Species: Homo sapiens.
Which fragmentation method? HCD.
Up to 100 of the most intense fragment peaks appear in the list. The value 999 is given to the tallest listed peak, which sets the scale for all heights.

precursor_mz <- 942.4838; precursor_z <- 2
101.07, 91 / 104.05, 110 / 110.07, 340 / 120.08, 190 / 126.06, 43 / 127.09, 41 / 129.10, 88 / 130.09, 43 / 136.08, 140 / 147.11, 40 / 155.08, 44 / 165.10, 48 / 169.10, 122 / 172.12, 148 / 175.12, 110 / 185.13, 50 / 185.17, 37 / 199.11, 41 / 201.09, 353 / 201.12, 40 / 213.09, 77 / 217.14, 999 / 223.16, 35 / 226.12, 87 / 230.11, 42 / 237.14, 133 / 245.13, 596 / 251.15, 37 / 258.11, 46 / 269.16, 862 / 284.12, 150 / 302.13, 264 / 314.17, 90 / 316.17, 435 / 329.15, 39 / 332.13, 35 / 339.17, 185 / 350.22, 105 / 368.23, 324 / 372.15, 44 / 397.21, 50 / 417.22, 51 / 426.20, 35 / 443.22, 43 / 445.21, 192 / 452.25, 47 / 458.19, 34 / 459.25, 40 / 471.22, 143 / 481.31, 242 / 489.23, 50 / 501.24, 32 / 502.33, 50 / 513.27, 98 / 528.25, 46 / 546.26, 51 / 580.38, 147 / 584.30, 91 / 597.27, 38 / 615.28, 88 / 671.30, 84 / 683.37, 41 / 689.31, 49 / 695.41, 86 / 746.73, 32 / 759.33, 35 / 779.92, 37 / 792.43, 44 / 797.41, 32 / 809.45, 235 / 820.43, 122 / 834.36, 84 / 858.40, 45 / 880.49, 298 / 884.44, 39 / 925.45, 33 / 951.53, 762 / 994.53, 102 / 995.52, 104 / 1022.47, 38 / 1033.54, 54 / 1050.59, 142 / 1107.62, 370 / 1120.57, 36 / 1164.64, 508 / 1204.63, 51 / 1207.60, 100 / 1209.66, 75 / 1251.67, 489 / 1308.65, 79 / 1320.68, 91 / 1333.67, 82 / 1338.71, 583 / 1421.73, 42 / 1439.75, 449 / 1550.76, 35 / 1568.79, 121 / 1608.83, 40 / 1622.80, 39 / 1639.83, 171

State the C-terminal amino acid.
It is leucine or isoleucine (L/I).

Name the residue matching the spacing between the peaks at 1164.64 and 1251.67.
A residue mass of 87.03, that of serine (S), matches the observed gap of 87.03.

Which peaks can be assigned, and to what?
269.16 is y2+ +HI, 368.23 is y3+ +V, 481.31 is y4+ +I, 580.38 is y5+ +V, 695.41 is y6+ +D, 809.45 is y7+ +N, 880.49 is y8+ +A, 951.53 is y9+ +A, 1050.59 is y10+ +V, 1107.62 is y11+ +G, 1164.64 is y12+ +G, 1251.67 is y13+ +S, 1338.71 is y14+ +S, 1439.75 is y15+ +T, 1568.79 is y16+ +E, 1639.83 is y17+ +A, 245.13 is b2+ +MI, 316.17 is b3+ +A, 445.21 is b4+ +E, 546.26 is b5+ +T, 834.36 is b9+, 251.15 is y2-H2O+, 350.22 is y3-H2O+, 792.43 is y7-NH3+, 1421.73 is y15-H2O+, 1622.80 is y17-NH3+, 528.25 is b5-H2O+, 615.28 is b6-H2O+, 759.33 is b8-H2O+, 217.14 is a2+, 417.22 is a4+, 185.13 is int. IA, 201.09 is int. AE, 237.14 is int. VH, 284.12 is int. AET-H2O, 302.13 is int. AET, 314.17 is int. IAE, 329.15 is int. NDV, 372.15 is int. AAND, 104.05 is imm. M, 110.07 is imm. H

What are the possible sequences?
MIAETSSGGVAANDVIVHI (prob. 99%)

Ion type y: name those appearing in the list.
y2, y3, y4, y5, y6, y7, y8, y9, y10, y11, y12, y13, y14, y15, y16 and y17.

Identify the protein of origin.
Aldehyde dehydrogenase, dimeric NADP-preferring (ALDH3A1, P30838), residues 377 to 395.